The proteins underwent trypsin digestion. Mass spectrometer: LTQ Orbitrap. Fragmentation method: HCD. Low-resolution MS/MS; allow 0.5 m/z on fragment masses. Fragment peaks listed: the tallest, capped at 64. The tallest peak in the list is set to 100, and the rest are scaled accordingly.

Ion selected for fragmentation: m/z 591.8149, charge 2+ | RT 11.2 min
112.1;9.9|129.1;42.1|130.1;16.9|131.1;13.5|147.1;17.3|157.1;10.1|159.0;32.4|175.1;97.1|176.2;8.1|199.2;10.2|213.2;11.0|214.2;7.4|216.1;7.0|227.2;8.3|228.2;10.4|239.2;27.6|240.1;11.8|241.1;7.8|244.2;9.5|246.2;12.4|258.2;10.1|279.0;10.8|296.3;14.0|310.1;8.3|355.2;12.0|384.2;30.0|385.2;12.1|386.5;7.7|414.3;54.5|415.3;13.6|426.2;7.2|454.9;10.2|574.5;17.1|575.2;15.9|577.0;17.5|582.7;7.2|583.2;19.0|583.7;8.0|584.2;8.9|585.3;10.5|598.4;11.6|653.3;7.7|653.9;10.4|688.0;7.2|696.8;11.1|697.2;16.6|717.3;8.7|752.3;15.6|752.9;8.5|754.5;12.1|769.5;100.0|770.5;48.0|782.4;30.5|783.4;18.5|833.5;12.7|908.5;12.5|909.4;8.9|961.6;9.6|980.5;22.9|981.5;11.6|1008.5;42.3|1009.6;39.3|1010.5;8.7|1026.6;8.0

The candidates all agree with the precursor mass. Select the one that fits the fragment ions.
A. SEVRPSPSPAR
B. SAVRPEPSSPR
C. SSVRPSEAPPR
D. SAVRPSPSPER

SAVRPSPSPER, choice D. For the b and y ions, the match counts are 3 for A, 7 for B, 4 for C and 10 for D.

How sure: 99%
Interpreted peaks: y1 175.1, y5 585.3, y7 769.5, b2 159.0, b3 258.2, b4 414.3, b6 598.4, b8 782.4, b10 1008.5, y1-H2O 157.1, y3-NH3 384.2, y8-NH3 908.5, a10 980.5, p-H2O++ 582.7, b4 iso1 415.3, y7 iso1 770.5, b8 iso1 783.4, y8-NH3 iso1 909.4